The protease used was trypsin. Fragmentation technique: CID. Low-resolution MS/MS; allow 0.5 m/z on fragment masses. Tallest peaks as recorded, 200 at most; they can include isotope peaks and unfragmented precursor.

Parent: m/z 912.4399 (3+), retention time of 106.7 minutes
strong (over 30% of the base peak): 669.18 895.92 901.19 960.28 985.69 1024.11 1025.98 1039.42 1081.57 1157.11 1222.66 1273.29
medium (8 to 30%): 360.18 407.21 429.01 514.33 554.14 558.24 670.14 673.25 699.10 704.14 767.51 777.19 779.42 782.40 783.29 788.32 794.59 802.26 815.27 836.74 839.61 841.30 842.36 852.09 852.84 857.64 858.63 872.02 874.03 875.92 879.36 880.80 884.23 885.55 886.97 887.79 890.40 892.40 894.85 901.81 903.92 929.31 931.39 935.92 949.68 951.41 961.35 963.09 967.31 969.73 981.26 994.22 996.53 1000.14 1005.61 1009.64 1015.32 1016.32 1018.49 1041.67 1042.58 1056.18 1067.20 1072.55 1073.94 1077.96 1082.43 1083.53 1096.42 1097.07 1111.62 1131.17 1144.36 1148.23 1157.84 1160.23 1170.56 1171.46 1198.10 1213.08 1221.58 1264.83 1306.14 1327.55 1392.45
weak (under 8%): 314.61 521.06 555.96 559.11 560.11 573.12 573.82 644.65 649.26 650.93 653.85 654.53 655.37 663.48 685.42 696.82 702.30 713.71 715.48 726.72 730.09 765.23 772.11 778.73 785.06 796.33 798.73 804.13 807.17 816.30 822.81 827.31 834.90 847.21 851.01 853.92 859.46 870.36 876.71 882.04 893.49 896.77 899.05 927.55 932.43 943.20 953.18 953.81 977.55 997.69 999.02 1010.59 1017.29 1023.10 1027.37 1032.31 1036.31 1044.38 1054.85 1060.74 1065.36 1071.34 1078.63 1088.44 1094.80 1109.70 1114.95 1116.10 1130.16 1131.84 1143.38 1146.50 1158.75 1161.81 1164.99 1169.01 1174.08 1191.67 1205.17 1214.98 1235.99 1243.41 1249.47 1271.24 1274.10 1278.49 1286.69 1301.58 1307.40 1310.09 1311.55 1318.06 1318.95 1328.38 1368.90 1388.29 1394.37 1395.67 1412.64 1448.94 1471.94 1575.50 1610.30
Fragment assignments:
407.21,y3
554.14,y4
669.18,y5
782.40,y6
929.31,y7
1016.32,y8
1144.36,y9
1392.45,y11
1024.11,y18²⁺
1081.57,y19²⁺
1131.17,y20²⁺
901.19,b8
1143.38,b11
903.92,b17²⁺
670.14,y5 isotope
1017.29,y8 isotope
Candidates:
#1 IM[Oxidation]TLVDPN[Deamidated]GQGTVTFQSFIDFMTR	80%
#2 IM[Oxidation]TLVDPNGQ[Deamidated]GTVTFQSFIDFMTR	5%
The doubt is over which residue is modified.